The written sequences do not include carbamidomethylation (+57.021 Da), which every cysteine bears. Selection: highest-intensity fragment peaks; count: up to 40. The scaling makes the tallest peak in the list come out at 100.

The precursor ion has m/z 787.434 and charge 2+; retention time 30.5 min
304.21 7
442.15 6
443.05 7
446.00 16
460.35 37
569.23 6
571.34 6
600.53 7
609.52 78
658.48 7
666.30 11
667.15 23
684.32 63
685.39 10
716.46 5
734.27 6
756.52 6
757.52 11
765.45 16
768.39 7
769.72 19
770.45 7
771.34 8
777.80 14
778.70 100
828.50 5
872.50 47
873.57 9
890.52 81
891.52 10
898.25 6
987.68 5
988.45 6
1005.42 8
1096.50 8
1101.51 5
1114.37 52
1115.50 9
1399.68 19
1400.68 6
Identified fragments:
* 304.21 = y2
* 460.35 = y3
* 890.52 = y7
* 446.00 = y7²⁺
* 1005.42 = y8
* 609.52 = y10²⁺
* 569.23 = b5
* 684.32 = b6
* 898.25 = b8
* 1114.37 = b10
* 1399.68 = b12
* 442.15 = y3-H2O
* 443.05 = y3-NH3
* 771.34 = y6-H2O
* 988.45 = y8-NH3
* 1101.51 = y9-NH3
* 666.30 = b6-H2O
* 768.39 = b7-NH3
* 1096.50 = b10-H2O
* 757.52 = a7
* 667.15 = y11²⁺ or b6-NH3
* 778.70 = precursor-H2O²⁺
* 685.39 = b6 iso1
* 891.52 = y7 iso1
* 1115.50 = b10 iso1
* 1400.68 = b12 iso1
Peptide call: IKDVLDTLTDRER
Confidence: 99%
Calculated monoisotopic mass: 1572.8471 Da
From protein: RNA polymerase sigma factor SigA (sigA, B2UM02)
Species: Akkermansia muciniphila
Observed mass: 1572.853 Da
Order not fixed by the main ion series: I1-D3, V4-L5, T7-L8, T9-D10

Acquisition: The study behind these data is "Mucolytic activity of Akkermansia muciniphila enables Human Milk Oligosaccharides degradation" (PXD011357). The analysed material came from Akkermansia muciniphila ATCC BAA-835. Experimental condition: strain: Muc T (ATCC BAA-835); material: cells; genotype: wild type; medium: basal medium with 0.5% purified mucin; time: 15 h. The proteins were cleaved with trypsin. Run on LTQ Orbitrap, fragmented with CID. The fragment scans are low resolution (about ±0.5 m/z).